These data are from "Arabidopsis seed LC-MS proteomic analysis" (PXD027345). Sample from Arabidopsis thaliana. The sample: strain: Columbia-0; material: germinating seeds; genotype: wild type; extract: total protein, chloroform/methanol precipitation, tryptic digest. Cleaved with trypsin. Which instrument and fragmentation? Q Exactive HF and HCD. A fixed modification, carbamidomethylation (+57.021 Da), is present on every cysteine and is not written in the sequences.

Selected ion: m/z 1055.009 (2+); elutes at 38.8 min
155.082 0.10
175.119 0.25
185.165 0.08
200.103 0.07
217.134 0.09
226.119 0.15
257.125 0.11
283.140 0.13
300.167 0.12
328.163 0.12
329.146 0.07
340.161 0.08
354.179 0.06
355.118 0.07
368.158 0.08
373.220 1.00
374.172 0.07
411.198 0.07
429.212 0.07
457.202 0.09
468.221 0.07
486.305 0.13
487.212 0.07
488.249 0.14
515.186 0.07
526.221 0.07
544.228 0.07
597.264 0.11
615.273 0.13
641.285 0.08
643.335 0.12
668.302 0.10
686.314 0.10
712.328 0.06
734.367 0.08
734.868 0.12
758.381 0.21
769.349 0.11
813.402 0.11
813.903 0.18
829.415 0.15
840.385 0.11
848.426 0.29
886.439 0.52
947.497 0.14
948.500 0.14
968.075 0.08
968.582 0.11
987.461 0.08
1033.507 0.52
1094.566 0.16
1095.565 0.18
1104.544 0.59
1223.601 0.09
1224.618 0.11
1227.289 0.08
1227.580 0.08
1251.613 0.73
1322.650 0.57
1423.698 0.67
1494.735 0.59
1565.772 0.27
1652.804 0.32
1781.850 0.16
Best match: GAAGAESAATAFAFGAGNVDPTR
Confidence: 0.99
Elemental formula: C90H137N27O32
Measured neutral mass: 2108.003 Da
Order not shown by the fragments: G1-A3, G17-V19, P21-T22
Peak assignments: y1 at 175.119 | y3 at 373.220 | y4 at 488.249 | y7 at 758.381 | y8 at 829.415 | y9 at 886.439 | y10 at 1033.507 | y11 at 1104.544 | y12 at 1251.613 | y13 at 1322.650 | y14 at 1423.698 | y15 at 1494.735 | y16 at 1565.772 | y17 at 1652.804 | y18 at 1781.850 | b3 at 200.103 | b4 at 257.125 | b5 at 328.163 | b6 at 457.202 | b8 at 615.273 | b9 at 686.314 | b7-H2O at 526.221 | b8-H2O at 597.264 | b9-H2O at 668.302 | b10-H2O at 769.349 | b11-H2O at 840.385 | b12-H2O at 987.461 | a5 at 300.167 | a6 at 429.212 | internal-NVD at 329.146